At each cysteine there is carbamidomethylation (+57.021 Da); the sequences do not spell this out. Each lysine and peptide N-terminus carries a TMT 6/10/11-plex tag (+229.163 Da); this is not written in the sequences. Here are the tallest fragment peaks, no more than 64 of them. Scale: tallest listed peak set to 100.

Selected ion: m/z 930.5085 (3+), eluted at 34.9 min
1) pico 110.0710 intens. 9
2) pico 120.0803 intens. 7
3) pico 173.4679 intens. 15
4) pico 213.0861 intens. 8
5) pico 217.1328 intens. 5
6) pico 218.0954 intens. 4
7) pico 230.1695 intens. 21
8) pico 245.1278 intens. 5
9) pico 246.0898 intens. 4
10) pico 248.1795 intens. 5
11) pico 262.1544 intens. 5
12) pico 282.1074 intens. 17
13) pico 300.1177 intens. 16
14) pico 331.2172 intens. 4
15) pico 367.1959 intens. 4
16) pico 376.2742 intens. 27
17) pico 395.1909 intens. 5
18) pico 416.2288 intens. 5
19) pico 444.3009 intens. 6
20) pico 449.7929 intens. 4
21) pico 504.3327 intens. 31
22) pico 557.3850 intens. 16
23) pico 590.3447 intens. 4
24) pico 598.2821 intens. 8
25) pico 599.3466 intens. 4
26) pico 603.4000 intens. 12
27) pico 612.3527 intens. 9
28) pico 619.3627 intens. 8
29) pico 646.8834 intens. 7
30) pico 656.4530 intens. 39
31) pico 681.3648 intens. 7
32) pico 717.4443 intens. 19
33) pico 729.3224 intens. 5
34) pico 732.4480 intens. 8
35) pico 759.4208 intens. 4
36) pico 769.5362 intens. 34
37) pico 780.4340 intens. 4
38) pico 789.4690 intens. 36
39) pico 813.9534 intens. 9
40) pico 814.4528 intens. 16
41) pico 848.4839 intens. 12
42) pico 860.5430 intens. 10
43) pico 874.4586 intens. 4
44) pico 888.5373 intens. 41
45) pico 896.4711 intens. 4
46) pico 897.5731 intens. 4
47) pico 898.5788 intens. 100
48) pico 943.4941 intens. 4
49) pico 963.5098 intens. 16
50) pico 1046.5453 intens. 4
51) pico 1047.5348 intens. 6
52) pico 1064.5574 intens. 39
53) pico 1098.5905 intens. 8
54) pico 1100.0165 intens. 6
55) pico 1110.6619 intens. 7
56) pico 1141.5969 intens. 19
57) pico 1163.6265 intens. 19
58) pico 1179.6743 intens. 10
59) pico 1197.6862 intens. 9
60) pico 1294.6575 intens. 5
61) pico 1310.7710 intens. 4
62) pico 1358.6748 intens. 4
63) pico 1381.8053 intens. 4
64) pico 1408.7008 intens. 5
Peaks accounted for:
mz,ion
898.5788,b6
656.4530,b4
1064.5574,y7
769.5362,b5
504.3327,y2
376.2742,y1
230.1695,intact tag
1163.6265,y8
717.4443,y4
282.1074,internal PDS-H2O
557.3850,b3
300.1177,internal PDS
963.5098,y6
848.4839,y5
603.4000,y3
1179.6743,b9-H2O
1197.6862,b9
213.0861,internal PD
598.2821,internal PDSLAN
1110.6619,b8
444.3009,b2
1047.5348,y7-NH3
1294.6575,y9
1408.7008,y10
416.2288,y5-NH3++
246.0898,internal NM
1381.8053,b11
1046.5453,y7-H2O
331.2172,b1
1310.7710,b10
218.0954,internal NM-CO
Best candidate: TILVIEPDSLANMVTN[+0.9840]MNVQK
Estimated probability: 99%
Modifications: deamidation on N16; Formula: C116[13C]8H211N27[15N]2O38S2; Theoretical neutral mass: 2788.5120 Da; Precursor error: -3.0 ppm; Explained intensity: 64%; Bonds covered: 19 of 20; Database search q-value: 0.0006; Protein: Glucanase (CTHT_0050750, G0SD43); Order not shown by the fragments: P7-D8

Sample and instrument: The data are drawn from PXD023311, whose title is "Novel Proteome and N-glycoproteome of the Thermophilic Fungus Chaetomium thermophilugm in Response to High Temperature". The specimen is from Thermochaetoides thermophila. Experimental condition: strain: CGMCC 3.17990; material: mycelium; medium: CCM medium; time: 3 days growth; temperature: 30, 50 and 55 °C mixed in one TMT set; fraction: 10. Digested with trypsin. Mass spectrometer Q Exactive Plus, fragmentation HCD.